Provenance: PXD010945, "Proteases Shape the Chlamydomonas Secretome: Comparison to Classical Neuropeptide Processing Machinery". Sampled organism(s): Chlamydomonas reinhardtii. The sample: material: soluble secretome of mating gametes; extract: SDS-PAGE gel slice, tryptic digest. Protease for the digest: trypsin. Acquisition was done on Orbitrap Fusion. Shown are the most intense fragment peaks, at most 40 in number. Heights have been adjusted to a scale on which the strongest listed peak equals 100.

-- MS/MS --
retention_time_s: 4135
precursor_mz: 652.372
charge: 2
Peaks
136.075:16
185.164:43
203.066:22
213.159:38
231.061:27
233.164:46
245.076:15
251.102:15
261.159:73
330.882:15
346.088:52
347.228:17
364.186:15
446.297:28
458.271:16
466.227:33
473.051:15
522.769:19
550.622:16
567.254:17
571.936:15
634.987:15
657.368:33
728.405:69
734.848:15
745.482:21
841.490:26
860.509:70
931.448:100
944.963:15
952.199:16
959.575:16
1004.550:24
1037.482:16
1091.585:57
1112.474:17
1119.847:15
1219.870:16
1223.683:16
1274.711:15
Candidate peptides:
* LVSYLAAQPSVR: 99%
Chemical formula: C59H98N16O17; Calculated monoisotopic mass: 1302.7296 Da; Share of listed intensity explained: 30%; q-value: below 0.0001; Protein's organism: Chlamydomonas reinhardtii; Neutral mass: 1302.729 Da
Interpreted peaks: 458.271 = y4 | 657.368 = y6 | 728.405 = y7 | 841.490 = y8 | 1004.550 = y9 | 1091.585 = y10 | 213.159 = b2 | 185.164 = a2 | 364.186 = internal SYL | 136.075 = immonium Y